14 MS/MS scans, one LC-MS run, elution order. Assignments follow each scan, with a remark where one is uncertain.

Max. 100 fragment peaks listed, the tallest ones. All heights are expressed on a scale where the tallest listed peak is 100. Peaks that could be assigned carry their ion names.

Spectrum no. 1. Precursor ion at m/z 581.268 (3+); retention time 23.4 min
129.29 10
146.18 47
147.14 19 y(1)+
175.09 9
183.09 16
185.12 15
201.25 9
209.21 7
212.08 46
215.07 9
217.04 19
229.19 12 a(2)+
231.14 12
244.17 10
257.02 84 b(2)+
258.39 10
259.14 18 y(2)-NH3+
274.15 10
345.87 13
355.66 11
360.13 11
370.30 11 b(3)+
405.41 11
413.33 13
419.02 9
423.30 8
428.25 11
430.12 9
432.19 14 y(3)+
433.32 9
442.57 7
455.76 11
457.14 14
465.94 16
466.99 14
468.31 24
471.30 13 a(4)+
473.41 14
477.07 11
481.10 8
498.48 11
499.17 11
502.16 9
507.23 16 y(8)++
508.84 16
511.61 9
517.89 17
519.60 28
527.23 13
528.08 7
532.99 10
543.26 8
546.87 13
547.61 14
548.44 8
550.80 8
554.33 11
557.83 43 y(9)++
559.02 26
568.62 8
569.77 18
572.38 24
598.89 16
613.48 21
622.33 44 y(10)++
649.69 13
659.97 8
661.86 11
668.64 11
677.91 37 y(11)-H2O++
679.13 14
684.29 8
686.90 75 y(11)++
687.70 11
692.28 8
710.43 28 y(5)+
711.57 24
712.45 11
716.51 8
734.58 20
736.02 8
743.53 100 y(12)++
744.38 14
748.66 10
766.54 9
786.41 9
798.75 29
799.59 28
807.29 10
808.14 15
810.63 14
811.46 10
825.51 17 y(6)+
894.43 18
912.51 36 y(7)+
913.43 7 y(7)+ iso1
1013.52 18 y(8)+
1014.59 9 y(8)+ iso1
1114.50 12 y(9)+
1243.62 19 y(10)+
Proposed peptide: (+57.02)-AQIEETTSDYDREK (prob. 70%); or something else (prob. 30%)

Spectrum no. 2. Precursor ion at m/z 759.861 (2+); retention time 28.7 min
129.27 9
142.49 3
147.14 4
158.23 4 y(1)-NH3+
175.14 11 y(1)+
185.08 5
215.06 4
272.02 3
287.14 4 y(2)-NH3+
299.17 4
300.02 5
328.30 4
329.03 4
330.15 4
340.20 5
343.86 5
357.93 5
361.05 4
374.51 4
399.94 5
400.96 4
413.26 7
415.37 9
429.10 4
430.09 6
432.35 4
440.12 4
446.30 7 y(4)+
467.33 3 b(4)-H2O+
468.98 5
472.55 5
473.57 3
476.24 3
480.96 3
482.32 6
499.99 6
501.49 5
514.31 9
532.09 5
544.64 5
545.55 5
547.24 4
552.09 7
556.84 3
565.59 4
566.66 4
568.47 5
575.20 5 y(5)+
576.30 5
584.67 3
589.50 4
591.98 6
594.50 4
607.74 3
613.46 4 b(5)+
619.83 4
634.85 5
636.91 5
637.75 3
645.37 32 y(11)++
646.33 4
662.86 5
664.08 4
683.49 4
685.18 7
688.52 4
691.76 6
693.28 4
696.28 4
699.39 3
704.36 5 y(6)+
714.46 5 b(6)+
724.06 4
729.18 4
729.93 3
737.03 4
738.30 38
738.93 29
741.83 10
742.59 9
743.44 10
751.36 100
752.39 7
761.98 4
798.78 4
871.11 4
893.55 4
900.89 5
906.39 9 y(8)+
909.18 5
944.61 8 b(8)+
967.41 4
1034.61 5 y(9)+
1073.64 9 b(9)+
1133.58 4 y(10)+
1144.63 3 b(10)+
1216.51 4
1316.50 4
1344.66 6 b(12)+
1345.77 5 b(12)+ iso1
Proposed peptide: (+43.01)-ADRVQTTEEAAER (prob. 65%); or something else (prob. 35%)

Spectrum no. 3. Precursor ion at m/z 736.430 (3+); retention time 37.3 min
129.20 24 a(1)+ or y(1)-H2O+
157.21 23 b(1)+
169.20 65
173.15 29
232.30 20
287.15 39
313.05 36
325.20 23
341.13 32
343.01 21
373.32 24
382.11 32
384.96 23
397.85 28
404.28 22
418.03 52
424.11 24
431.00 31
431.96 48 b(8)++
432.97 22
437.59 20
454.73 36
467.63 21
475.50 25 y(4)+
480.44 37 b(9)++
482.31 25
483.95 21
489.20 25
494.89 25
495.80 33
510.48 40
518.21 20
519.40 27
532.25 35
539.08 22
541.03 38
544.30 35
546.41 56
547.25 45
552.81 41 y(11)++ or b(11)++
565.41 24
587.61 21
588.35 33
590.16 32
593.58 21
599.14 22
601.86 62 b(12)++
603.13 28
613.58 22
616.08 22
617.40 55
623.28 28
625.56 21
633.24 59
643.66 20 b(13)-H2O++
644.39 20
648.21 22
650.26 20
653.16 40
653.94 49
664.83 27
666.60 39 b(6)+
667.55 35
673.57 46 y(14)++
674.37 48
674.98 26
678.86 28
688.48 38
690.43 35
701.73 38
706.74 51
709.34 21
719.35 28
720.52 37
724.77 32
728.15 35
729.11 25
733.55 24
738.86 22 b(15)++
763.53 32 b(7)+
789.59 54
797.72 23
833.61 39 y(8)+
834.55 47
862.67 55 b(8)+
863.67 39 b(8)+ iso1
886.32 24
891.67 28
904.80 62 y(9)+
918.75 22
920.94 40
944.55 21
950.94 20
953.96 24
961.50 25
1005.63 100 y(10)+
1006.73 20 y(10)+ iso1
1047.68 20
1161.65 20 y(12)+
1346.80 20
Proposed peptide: (+57.02)-VGKKPVPVPSGVTATVTGQTVK (prob. 70%); or something else (prob. 30%)

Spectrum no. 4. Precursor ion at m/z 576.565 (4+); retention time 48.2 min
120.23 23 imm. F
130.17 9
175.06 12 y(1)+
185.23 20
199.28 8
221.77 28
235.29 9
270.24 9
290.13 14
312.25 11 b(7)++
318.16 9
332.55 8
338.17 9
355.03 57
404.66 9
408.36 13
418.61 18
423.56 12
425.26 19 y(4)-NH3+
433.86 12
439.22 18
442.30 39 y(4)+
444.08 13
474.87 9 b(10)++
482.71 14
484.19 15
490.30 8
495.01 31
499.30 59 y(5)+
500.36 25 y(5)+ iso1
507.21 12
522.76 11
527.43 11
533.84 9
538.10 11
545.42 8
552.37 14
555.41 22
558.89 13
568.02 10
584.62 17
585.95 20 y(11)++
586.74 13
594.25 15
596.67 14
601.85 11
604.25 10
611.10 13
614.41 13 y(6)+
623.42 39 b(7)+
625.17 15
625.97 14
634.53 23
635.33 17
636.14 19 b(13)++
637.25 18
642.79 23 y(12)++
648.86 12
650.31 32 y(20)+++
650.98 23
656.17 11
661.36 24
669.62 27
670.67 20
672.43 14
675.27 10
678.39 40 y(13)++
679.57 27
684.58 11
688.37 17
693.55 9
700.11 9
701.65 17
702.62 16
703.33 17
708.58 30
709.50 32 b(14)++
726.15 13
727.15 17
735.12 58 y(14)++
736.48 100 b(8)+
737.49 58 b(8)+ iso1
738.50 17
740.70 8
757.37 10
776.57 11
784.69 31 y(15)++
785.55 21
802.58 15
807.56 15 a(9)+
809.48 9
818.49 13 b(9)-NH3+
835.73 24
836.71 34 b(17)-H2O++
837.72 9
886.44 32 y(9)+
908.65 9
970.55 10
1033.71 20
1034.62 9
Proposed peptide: VVRPGGGIVLANHFGQSN(+0.98)GPVAR (prob. 95%)
Molecular formula: C101H163N33O29
Share of listed intensity explained: 40%

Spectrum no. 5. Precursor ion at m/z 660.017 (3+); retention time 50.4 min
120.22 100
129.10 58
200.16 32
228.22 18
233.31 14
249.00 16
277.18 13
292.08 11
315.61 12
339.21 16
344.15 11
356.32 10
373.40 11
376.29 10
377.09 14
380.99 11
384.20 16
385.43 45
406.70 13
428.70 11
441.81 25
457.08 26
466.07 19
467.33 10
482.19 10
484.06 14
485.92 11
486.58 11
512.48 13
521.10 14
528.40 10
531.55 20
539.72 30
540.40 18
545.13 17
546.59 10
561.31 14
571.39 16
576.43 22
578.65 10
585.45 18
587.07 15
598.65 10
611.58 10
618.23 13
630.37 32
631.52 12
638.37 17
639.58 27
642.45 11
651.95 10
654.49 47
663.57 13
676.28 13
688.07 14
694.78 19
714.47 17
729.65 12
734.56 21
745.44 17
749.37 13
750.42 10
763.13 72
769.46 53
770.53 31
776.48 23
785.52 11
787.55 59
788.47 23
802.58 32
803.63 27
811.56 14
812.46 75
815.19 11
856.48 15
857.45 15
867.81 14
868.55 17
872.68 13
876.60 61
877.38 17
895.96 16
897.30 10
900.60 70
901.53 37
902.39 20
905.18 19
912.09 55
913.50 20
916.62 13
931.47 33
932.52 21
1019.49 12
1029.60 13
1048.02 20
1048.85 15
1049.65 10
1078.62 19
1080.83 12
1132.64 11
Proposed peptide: unidentified

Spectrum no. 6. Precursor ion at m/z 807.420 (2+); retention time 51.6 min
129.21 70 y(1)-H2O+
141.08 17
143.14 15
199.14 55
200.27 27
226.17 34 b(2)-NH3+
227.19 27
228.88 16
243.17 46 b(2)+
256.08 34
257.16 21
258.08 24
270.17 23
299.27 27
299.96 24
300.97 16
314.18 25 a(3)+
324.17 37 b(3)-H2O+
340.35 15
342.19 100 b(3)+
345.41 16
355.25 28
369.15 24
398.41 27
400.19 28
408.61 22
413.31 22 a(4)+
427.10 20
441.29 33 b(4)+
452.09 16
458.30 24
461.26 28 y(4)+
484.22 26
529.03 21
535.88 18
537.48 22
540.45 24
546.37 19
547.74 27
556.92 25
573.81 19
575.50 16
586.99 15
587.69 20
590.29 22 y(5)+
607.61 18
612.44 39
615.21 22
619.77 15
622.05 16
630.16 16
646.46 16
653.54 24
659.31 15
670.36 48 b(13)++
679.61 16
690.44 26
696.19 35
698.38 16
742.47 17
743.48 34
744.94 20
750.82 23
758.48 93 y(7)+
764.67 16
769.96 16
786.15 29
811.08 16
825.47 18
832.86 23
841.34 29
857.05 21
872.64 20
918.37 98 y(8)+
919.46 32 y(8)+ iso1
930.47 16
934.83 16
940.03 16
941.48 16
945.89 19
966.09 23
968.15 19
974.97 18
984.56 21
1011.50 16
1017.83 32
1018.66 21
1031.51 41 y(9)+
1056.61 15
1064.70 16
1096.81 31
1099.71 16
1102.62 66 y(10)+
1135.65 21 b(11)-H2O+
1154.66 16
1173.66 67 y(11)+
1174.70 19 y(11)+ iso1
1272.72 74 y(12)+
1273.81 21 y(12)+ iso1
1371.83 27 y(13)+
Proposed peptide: AK(+43.01)VVAALC(+57.02)PAEGEQK (prob. 75%); or (+43.01)-AKVVAALC(+57.02)PAEGEQK (prob. 10%)
The doubt is over which residue is modified.

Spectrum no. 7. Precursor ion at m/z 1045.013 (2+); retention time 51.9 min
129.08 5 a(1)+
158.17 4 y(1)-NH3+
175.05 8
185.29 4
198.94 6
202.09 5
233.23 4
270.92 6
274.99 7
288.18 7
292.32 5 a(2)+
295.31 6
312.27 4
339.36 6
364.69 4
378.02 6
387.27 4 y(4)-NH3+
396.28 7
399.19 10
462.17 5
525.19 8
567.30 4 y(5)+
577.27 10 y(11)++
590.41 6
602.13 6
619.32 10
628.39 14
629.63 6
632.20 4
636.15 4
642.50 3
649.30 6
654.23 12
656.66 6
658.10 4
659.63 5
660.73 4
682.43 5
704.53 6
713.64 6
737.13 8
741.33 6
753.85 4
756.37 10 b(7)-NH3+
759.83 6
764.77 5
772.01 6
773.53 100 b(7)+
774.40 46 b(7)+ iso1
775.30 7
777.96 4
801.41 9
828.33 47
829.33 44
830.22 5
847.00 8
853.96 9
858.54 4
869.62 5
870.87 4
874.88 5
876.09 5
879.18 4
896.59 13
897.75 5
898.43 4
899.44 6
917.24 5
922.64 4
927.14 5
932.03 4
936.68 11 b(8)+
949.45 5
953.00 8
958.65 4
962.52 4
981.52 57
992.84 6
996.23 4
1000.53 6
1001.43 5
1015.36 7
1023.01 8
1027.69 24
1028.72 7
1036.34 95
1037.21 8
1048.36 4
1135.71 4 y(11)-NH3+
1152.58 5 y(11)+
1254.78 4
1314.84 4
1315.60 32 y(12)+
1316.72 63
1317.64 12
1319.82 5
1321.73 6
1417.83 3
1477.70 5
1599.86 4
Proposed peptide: RYGLPADYPTVSSNYSAAR selected as M+1 (prob. 25%); or something else (prob. 75%)

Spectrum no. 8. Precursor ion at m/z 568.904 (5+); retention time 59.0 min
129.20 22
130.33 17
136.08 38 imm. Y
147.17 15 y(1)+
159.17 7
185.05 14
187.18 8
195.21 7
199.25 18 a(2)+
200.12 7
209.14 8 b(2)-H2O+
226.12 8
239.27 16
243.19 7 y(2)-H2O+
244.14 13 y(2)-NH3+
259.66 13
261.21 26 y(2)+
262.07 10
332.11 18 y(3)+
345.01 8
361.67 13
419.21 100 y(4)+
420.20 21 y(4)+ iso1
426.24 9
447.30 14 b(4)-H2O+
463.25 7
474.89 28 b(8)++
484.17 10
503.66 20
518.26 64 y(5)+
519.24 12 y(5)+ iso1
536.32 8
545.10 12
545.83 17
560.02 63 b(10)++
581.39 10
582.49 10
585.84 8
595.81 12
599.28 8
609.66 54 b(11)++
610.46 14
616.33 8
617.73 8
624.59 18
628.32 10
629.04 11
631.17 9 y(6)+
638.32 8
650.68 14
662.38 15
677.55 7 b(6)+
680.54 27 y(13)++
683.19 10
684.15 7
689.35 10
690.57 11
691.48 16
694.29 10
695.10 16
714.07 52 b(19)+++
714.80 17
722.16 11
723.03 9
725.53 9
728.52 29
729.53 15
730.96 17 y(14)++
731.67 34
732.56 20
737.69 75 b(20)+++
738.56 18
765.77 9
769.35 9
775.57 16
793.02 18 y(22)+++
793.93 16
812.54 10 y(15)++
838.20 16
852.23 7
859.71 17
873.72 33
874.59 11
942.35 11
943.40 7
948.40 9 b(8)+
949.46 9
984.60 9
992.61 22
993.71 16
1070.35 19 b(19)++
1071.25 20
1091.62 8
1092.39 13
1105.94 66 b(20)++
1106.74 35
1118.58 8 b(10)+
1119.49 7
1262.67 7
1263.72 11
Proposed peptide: LLTHPDRN(+0.98)GIVYTLDRTDGALVSANK (prob. 95%)
Molecular formula: C123H202N36O41
Share of listed intensity explained: 47%

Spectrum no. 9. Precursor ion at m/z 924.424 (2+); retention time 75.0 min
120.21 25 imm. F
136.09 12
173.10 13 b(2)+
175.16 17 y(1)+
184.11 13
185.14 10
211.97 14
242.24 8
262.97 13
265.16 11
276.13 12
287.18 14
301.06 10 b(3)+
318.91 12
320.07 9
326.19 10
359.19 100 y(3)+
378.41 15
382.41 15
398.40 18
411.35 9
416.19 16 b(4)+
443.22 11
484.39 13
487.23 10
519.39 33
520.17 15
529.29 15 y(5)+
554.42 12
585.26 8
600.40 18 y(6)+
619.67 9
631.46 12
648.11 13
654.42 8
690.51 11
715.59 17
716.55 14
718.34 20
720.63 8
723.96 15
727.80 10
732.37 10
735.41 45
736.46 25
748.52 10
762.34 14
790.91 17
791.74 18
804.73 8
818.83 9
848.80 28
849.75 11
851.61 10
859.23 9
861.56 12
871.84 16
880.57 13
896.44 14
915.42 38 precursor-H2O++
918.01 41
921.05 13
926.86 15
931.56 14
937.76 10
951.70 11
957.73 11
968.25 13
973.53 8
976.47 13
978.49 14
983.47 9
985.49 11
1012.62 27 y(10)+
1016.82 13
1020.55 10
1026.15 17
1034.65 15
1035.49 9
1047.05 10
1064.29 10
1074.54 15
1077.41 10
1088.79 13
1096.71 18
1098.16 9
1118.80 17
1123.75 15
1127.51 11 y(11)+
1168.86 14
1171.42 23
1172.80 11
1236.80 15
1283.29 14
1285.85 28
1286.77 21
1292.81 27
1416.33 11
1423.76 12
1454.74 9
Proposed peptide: N(+0.98)GQDFGTDSPLDAGIPSR (prob. 98%)
Molecular formula: C77H118N22O31
Share of listed intensity explained: 19%

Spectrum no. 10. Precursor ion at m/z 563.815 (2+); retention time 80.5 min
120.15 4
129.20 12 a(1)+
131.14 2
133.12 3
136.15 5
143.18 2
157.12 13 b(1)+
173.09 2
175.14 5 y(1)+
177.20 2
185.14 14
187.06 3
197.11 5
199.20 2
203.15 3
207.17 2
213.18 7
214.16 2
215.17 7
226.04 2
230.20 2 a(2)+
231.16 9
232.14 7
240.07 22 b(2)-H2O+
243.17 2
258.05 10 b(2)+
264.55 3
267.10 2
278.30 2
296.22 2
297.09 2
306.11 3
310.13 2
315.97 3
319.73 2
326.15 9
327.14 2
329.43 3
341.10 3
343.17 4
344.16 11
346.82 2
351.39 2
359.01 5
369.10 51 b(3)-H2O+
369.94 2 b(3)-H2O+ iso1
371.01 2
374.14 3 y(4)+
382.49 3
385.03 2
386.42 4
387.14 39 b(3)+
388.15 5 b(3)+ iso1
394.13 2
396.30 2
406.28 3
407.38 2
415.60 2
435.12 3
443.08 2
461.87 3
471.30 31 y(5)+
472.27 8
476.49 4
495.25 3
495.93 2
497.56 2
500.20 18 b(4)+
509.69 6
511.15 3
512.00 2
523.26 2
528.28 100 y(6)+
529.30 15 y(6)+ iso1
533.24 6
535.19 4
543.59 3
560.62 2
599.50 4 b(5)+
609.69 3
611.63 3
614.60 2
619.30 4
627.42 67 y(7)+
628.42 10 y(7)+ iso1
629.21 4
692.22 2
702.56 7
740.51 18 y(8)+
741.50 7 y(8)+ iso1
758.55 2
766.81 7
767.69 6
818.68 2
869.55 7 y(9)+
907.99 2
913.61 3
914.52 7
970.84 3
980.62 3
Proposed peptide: (+43.01)-LTEIVGPAAGR (prob. 90%)
Molecular formula: C48H83N15O16
Share of listed intensity explained: 61%

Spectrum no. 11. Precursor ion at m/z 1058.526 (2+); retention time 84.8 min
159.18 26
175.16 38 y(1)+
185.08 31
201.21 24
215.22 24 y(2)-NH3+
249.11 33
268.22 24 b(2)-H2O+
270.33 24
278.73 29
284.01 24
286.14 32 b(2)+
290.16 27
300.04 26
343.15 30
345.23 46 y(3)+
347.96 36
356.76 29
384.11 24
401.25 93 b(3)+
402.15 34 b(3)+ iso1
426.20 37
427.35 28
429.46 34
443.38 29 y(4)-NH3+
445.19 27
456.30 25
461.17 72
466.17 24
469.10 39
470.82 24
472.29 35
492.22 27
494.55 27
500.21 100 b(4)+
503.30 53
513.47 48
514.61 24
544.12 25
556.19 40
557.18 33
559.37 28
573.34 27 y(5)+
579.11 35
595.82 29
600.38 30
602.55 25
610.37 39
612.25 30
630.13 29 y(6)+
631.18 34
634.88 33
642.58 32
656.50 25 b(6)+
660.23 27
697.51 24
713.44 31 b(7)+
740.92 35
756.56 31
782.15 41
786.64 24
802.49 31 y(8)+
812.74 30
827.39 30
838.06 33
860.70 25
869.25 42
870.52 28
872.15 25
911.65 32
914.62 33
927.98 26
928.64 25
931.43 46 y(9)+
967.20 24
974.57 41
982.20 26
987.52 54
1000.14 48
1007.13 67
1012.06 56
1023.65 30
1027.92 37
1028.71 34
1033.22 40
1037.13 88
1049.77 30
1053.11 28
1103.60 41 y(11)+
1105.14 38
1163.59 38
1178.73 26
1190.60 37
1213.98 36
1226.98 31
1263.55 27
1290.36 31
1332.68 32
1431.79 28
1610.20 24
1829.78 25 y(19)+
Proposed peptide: WVDVVGGGEITAEGDGLDLGR selected as M+1 (prob. 99%)
Molecular formula: C91H143N25O33
Share of listed intensity explained: 20%

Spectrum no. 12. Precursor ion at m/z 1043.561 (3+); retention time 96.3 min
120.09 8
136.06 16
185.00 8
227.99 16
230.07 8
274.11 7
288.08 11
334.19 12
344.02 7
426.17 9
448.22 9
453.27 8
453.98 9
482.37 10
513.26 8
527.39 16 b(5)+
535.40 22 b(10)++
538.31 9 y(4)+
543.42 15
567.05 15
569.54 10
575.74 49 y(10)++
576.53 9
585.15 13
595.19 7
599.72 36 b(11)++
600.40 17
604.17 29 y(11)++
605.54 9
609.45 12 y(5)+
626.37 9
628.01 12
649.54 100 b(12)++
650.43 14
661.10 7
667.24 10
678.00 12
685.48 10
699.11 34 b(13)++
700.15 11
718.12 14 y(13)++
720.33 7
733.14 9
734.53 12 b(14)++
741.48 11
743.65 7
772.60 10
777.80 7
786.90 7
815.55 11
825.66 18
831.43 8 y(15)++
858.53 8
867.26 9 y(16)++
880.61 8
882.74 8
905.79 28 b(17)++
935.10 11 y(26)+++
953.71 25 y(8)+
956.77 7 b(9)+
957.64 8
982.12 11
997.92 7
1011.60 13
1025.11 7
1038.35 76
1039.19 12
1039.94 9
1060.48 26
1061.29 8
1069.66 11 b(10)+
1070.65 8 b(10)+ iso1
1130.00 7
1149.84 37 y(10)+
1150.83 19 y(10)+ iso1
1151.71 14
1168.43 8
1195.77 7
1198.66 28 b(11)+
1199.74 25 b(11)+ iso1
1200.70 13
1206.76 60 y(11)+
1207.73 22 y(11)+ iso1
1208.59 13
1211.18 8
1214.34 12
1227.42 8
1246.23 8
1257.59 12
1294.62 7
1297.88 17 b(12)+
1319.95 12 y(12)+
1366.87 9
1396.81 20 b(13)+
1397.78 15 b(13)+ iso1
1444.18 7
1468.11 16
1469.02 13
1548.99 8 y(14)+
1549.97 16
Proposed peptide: (+43.01)-AIVEAGRTDIEVVAINDLGPVETNAHLLR (prob. 65%); or something else (prob. 35%)

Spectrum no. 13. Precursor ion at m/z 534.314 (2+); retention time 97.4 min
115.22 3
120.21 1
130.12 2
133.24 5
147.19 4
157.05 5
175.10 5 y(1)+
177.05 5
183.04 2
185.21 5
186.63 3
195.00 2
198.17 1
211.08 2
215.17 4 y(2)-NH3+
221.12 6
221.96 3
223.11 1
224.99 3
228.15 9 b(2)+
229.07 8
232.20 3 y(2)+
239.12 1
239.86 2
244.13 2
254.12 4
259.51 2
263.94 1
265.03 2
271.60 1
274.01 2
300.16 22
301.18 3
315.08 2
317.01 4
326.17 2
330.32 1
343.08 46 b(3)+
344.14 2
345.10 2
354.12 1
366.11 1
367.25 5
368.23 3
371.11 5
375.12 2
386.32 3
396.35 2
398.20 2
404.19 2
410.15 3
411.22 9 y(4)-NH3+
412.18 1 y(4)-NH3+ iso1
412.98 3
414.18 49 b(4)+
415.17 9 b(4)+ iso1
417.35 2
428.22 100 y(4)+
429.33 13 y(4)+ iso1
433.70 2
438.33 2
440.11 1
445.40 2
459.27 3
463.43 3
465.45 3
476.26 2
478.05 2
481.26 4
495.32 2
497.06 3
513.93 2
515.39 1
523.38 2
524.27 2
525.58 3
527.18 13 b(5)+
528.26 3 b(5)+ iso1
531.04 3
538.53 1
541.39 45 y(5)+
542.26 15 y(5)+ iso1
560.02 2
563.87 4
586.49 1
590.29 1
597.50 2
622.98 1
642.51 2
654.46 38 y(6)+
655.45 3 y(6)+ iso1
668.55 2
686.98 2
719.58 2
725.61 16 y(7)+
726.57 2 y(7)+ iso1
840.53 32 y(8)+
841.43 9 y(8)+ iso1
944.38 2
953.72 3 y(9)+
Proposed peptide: (+43.01)-AIDALIPVGR (prob. 90%)
Molecular formula: C47H82N14O14
Share of listed intensity explained: 67%

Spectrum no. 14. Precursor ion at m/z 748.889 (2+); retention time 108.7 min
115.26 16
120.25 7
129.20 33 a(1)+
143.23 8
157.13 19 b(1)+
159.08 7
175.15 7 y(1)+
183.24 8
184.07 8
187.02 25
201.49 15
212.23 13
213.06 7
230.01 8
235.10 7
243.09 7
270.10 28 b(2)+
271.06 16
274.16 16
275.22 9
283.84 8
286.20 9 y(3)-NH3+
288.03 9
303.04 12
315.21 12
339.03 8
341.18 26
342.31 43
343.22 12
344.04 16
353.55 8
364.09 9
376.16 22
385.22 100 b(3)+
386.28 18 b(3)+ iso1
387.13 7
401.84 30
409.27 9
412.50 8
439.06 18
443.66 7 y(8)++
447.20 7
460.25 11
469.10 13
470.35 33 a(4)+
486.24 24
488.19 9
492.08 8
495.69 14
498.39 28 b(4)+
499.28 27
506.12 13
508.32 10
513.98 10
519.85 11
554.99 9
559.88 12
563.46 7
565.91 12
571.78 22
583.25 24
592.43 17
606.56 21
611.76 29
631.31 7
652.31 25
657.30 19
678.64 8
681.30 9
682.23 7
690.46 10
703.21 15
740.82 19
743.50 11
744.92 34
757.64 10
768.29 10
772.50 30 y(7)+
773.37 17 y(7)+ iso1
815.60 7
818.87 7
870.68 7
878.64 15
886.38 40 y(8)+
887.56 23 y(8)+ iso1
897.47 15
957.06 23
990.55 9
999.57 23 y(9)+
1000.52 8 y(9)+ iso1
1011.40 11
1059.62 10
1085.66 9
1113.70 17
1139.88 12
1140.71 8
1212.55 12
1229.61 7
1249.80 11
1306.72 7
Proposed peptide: (+43.01)-LIDLLNPENEAGR (prob. 90%)
Molecular formula: C63H105N19O23
Share of listed intensity explained: 28%

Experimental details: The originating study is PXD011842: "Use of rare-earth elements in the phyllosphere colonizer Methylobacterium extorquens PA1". The sample under study is from Methylorubrum extorquens PA1. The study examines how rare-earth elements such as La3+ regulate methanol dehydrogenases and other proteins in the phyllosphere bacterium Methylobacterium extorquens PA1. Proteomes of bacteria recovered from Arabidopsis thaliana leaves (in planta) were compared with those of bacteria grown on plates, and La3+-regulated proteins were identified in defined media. Recorded for this sample: strain: PA1; material: bacterial cells. The protein sample was treated with trypsin for digestion. Instrument = Orbitrap Fusion; fragmentation = HCD. MS2 resolution: low (0.5 m/z tolerance).